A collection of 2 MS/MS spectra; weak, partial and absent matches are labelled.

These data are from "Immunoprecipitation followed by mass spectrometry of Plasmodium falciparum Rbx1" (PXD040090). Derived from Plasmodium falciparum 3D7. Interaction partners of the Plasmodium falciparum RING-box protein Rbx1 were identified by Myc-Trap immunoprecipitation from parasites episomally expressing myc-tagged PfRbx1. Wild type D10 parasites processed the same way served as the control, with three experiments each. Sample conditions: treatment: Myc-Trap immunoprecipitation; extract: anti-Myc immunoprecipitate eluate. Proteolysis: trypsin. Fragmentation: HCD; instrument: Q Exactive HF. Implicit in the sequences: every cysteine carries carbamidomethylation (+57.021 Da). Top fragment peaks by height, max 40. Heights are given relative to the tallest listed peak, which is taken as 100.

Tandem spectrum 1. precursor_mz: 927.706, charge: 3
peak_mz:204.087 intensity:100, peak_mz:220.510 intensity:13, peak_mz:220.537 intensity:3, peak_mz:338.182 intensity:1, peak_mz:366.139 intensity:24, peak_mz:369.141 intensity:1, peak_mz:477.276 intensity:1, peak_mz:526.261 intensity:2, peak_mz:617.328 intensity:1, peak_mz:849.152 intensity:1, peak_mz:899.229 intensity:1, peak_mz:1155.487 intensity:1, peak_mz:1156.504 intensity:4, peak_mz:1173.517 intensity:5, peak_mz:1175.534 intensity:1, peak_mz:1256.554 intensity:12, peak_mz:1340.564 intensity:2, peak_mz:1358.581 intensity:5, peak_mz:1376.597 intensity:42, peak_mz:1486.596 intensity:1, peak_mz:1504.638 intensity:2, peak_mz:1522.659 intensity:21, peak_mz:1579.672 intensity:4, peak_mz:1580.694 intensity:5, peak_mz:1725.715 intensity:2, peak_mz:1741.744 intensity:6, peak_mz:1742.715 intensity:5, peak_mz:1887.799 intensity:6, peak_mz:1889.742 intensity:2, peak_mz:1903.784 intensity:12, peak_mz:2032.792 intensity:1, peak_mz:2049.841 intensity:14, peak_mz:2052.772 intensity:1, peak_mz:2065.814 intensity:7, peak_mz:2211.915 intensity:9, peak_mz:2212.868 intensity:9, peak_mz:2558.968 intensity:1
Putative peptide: no reliable match

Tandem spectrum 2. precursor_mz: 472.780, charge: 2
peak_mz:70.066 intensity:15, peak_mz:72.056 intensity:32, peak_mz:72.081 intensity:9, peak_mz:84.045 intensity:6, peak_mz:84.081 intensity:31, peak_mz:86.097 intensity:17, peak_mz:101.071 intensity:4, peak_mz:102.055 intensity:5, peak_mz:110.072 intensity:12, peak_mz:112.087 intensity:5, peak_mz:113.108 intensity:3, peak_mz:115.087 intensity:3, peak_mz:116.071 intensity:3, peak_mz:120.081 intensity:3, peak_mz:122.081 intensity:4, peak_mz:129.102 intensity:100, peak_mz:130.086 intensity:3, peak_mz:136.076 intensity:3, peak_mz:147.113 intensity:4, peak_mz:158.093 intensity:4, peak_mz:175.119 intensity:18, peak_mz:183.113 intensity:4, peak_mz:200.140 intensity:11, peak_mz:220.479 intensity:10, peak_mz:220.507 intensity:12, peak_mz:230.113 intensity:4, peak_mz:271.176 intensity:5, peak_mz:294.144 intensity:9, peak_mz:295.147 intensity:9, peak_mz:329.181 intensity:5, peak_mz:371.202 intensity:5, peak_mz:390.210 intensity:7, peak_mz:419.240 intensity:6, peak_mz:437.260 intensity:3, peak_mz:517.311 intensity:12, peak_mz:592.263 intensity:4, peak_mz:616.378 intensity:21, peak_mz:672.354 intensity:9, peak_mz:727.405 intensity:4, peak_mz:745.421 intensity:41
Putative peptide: no peptide assigned